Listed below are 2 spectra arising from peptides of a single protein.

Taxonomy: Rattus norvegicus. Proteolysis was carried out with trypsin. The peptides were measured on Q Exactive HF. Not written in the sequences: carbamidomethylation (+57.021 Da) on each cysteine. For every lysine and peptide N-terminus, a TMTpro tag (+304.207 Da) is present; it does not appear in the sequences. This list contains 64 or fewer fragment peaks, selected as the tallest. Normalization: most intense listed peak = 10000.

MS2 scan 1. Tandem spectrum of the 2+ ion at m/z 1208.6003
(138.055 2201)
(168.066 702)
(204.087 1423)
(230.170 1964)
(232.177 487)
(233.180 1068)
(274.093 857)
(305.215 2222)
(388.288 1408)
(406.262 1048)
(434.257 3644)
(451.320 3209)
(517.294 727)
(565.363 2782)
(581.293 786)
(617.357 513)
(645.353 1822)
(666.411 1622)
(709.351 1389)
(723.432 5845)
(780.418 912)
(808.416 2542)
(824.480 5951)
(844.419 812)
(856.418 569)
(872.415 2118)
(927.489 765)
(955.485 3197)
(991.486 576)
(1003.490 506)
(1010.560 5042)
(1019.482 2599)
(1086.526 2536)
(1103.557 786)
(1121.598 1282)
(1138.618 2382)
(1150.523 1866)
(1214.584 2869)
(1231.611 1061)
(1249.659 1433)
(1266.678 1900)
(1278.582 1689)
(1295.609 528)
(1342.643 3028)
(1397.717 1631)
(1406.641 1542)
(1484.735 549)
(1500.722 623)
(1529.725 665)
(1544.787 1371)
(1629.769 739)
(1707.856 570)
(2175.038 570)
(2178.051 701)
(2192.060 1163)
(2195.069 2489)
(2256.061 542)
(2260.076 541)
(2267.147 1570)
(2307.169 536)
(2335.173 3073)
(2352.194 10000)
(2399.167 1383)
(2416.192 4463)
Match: EM[Oxidation]QYFMQQWTGTNK
ID confidence: 0.99
Interpreted peaks: 305.215 (whole tag), 406.262 (a(1)), 434.257 (b(1)), 451.320 (y(1)), 517.294 (b(2)-CH4SO), 565.363 (y(2)), 581.293 (b(2)), 645.353 (b(3)-CH4SO), 666.411 (y(3)), 709.351 (b(3)), 723.432 (y(4)), 808.416 (b(4)-CH4SO), 824.480 (y(5)), 844.419 (a(4)), 872.415 (b(4)), 955.485 (b(5)-CH4SO), 991.486 (a(5)), 1010.560 (y(6)), 1019.482 (b(5)), 1086.526 (b(6)-CH4SO), 1121.598 (y(7)-NH3), 1138.618 (y(7)), 1150.523 (b(6)), 1214.584 (b(7)-CH4SO), 1249.659 (y(8)-NH3), 1266.678 (y(8)), 1278.582 (b(7)), 1342.643 (b(8)-CH4SO), 1397.717 (y(9)), 1406.641 (b(8)), 1544.787 (y(10)), 1629.769 (b(10)-CH4SO), 1707.856 (y(11)), 2416.192 (precursor)

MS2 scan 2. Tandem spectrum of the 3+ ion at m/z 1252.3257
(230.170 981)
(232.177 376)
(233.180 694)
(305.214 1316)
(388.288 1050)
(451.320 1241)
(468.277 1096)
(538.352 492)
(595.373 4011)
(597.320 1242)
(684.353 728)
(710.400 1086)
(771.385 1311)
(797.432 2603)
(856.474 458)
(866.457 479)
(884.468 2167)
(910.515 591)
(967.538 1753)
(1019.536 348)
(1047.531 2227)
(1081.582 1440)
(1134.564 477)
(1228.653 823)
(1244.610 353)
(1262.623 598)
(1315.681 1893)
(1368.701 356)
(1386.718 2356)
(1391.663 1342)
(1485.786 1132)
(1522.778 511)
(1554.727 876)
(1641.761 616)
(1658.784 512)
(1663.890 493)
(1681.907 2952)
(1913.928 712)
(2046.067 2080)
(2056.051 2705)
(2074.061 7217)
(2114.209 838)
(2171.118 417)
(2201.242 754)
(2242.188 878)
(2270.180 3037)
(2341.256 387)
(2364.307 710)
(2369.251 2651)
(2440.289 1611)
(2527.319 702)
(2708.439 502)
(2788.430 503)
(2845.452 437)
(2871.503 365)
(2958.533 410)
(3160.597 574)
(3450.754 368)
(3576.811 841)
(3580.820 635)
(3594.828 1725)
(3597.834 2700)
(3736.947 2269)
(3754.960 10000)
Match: YESSLYSQEYSKPVVASFNGLSDGSK
ID confidence: 0.99
Interpreted peaks: 305.214 (whole tag), 451.320 (y(1)), 468.277 (b(1)), 538.352 (y(2)), 595.373 (y(3)), 597.320 (b(2)), 684.353 (b(3)), 710.400 (y(4)), 771.385 (b(4)), 797.432 (y(5)), 856.474 (a(5)), 866.457 (b(5)-H2O), 884.468 (b(5)), 910.515 (y(6)), 967.538 (y(7)), 1019.536 (a(6)), 1047.531 (b(6)), 1081.582 (y(8)), 1134.564 (b(7)), 1228.653 (y(9)), 1244.610 (b(8)-H2O), 1262.623 (b(8)), 1315.681 (y(10)), 1368.701 (y(11)-H2O), 1386.718 (y(11)), 1391.663 (b(9)), 1485.786 (y(12)), 1554.727 (b(10)), 1641.761 (b(11)), 1663.890 (y(14)-H2O), 1681.907 (y(14)), 2046.067 (a(12)), 2056.051 (b(12)-H2O), 2074.061 (b(12)), 2114.209 (y(15)), 2171.118 (b(13)), 2201.242 (y(16)), 2242.188 (a(14)), 2270.180 (b(14)), 2341.256 (a(15)), 2364.307 (y(17)), 2369.251 (b(15)), 2440.289 (b(16)), 2527.319 (b(17)), 2708.439 (y(20)), 2788.430 (b(19)), 2845.452 (b(20)), 2871.503 (y(21)), 2958.533 (b(21)), 3160.597 (b(23)), 3754.960 (precursor)

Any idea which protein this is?
Microtubule-associated protein 1B (Map1b, P15205).